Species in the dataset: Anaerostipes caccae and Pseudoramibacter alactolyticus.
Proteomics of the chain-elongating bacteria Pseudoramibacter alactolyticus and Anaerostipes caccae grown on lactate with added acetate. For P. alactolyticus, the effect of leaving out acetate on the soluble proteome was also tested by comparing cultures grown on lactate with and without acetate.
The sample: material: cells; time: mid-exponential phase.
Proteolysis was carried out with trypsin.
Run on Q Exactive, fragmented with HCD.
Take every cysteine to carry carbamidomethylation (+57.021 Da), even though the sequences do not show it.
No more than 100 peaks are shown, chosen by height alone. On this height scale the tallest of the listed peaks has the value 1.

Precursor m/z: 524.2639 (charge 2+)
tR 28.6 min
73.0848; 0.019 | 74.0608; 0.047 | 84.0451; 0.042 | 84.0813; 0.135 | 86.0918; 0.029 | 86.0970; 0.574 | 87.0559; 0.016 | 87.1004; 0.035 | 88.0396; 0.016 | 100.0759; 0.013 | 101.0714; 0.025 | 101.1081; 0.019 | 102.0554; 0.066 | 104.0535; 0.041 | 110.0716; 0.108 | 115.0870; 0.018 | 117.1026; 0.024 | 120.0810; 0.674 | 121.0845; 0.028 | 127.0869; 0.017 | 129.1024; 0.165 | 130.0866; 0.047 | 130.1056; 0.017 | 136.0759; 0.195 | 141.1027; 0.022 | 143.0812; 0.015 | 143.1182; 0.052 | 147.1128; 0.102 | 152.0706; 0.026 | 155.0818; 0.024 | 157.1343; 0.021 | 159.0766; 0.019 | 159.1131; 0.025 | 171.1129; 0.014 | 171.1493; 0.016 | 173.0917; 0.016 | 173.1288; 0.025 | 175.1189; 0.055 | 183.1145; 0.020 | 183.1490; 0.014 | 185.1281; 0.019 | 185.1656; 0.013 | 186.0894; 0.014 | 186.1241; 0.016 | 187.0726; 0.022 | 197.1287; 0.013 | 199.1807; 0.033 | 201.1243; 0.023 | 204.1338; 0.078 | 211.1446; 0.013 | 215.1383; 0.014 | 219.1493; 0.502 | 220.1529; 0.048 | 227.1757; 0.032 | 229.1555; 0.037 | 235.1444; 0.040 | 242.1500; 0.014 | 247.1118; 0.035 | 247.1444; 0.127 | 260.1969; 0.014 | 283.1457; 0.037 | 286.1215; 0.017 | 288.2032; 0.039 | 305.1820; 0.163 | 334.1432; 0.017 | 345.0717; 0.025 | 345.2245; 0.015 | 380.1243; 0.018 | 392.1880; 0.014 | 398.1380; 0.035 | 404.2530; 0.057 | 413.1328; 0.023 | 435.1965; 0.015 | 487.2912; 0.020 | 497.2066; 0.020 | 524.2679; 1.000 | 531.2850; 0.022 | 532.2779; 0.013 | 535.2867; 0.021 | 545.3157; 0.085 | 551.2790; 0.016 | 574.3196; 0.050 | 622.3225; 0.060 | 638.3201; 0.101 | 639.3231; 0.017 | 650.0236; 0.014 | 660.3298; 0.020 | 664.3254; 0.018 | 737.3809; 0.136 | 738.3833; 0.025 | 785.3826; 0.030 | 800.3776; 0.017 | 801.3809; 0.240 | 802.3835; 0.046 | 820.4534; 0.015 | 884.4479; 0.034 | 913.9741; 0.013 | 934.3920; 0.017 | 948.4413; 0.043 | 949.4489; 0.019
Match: VFYSM[Oxidation]VTGK, very strong
PTMs: oxidation on M5
Monoisotopic mass: 1046.5107 Da
Share of listed intensity explained: 53%
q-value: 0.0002
Order taken from the database: none
Assigned peaks:
F immonium 120.0810
a2 219.1493
y7 801.3809
Y immonium 136.0759
y1-18 129.1024
y3 305.1820
y7-64 737.3809
K-17 immonium 84.0813
b2 247.1444
y1 147.1128
y6 638.3201
y2 204.1338
y4 404.2530
y6-64 574.3196
a2 isotope 220.1529
y1-17 130.0866
T immonium 74.0608
y7 isotope 802.3835
y8 948.4413
M immonium 104.0535
internal-YSM[Oxidation] 398.1380
internal-M[Oxidation]V 247.1118
y8-64 884.4479
F immonium isotope 121.0845
y7-64 isotope 738.3833
internal-VT-28 173.1288
internal-VT 201.1243
internal-VT-18 183.1145
y5-64 487.2912
internal-YSM[Oxidation]V 497.2066
y8 isotope 949.4489
K immonium 101.1081
internal-TG 159.0766
internal-YSM[Oxidation]-18 380.1243
y6 isotope 639.3231
internal-SM[Oxidation]V 334.1432
y1-18 isotope 130.1056
y2-18 186.1241
y5 551.2790
y7-18^2 392.1880